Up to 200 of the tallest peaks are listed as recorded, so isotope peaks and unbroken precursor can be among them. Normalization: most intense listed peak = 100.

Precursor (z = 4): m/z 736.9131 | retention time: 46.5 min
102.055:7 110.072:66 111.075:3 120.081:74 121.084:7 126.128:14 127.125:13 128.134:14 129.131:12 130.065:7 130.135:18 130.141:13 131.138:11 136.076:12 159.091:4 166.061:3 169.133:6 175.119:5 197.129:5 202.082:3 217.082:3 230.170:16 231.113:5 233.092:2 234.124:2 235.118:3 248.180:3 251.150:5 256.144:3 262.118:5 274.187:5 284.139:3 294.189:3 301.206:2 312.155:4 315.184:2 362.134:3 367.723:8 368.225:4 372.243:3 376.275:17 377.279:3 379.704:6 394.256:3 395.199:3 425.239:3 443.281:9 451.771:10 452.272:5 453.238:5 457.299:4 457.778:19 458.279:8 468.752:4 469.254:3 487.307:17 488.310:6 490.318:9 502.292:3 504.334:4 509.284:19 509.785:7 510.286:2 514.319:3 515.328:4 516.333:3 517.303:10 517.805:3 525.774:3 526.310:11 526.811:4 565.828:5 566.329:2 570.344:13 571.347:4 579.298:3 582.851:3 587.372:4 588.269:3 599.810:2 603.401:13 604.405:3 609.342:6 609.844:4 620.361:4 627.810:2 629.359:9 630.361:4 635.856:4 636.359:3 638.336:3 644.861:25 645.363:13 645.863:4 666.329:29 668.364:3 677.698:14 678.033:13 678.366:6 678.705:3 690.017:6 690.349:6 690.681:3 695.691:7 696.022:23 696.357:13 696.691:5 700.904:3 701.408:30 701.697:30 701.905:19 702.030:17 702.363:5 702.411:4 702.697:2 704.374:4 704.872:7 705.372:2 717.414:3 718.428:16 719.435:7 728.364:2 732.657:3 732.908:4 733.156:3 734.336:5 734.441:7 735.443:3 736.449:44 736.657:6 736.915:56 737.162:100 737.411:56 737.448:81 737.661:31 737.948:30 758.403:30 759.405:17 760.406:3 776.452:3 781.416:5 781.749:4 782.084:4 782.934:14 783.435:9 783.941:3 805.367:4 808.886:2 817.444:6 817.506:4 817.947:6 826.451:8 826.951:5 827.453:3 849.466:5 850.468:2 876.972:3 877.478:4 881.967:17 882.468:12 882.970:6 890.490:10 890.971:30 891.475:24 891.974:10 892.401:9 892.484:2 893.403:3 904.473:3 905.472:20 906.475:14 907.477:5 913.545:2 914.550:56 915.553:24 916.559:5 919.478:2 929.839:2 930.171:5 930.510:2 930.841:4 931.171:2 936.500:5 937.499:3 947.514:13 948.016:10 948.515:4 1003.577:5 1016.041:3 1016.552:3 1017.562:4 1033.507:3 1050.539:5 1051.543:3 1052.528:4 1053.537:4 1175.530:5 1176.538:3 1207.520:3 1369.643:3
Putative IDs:
1. (+229.16)-K(+229.16)AEDDLSAIYSEIHPVDLNK(+229.16), confident
Mods: a TMT 6/10/11-plex tag on the N-terminus, a TMT 6/10/11-plex tag on K1 and a TMT 6/10/11-plex tag on K20; Matched intensity: 57%; Cleavages seen: 16 of 19; Neutral mass: 2943.623 Da
Peak identities: imm(E) at 102.055, imm(H) at 110.072, imm(H) 13C at 111.075, reporter ion at 126.128, reporter ion at 127.125, reporter ion at 128.134, reporter ion at 129.131, reporter ion at 130.135, reporter ion at 130.141, reporter ion at 131.138, imm(Y) at 136.076, internal-PV-CO at 169.133, internal-PV at 197.129, internal-SE at 217.082, cleaved tag at 230.170, internal-HP at 235.118, internal-IH at 251.150, internal-PVD at 312.155, y1 at 376.275, y1 13C at 377.279, b3++ at 394.256, internal-PVDL at 425.239, b4++ at 451.771, b4++ 13C at 452.272, y6++ at 457.778, y6++ 13C at 458.279, y2 at 490.318, b5++ at 509.284, b5++ 13C at 509.785, b5++ 13C2 at 510.286, y7-H2O++ at 517.303, y7-H2O++ 13C at 517.805, y7++ at 526.310, y7++ 13C at 526.811, b6++ at 565.828, b6++ 13C at 566.329, y8++ at 582.851, y3 at 603.401, y3 13C at 604.405, b7++ at 609.342, b7++ 13C at 609.844, b8-H2O++ at 635.856, b8-H2O++ 13C at 636.359, b8++ at 644.861, b8++ 13C at 645.363, b8++ 13C2 at 645.863, b14+++ at 677.698, b14+++ 13C at 678.033, b14+++ 13C2 at 678.366, b14+++ 13C3 at 678.705, b9++ at 701.408, b9++ 13C at 701.905, b9++ 13C2 at 702.411, y4 at 718.428, y4 13C at 719.435, prec-NH3++++ at 732.657, prec-NH3++++ 13C at 732.908, prec-NH3++++ 13C2 at 733.156, prec++++ at 736.915, prec++++ 13C at 737.162, prec++++ 13C2 at 737.411, prec++++ 13C3 at 737.661, b17+++ at 781.416, b17+++ 13C at 781.749, b17+++ 13C2 at 782.084, b10++ at 782.934, b10++ 13C at 783.435, b10++ 13C2 at 783.941, b11-H2O++ at 817.444, b11-H2O++ 13C at 817.947, b11++ at 826.451, b11++ 13C at 826.951, b11++ 13C2 at 827.453, b12-H2O++ at 881.967, b12-H2O++ 13C at 882.468, b12-H2O++ 13C2 at 882.970, b12++ at 890.971, b12++ 13C at 891.475, b12++ 13C2 at 891.974, b12++ 13C3 at 892.484, y6 at 914.550, y6 13C at 915.553, y6 13C2 at 916.559, b13++ at 947.514, b13++ 13C at 948.016, b13++ 13C2 at 948.515, b14++ at 1016.041, b5 at 1017.562
Probably co-isolated: (+229.16)-NIYVGNLPWSTTEDDVR (3+, m/z 736.71): y1 at 175.119, y2 at 274.187, b2 at 457.299, b3 at 620.361, y6 at 734.336, b5 at 776.452, b6 at 890.490, b7 at 1003.577

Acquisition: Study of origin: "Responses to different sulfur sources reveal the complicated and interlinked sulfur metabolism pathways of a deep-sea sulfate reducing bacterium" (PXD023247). Taxon: Oceanidesulfovibrio marinus. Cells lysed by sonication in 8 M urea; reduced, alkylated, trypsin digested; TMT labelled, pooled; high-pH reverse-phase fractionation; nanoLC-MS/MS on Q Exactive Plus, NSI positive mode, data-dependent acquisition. The sample: run type: fraction series; strain: CS1; material: cells. Cleavage enzyme: trypsin. MS/MS on Q Exactive Plus, fragmentation by HCD.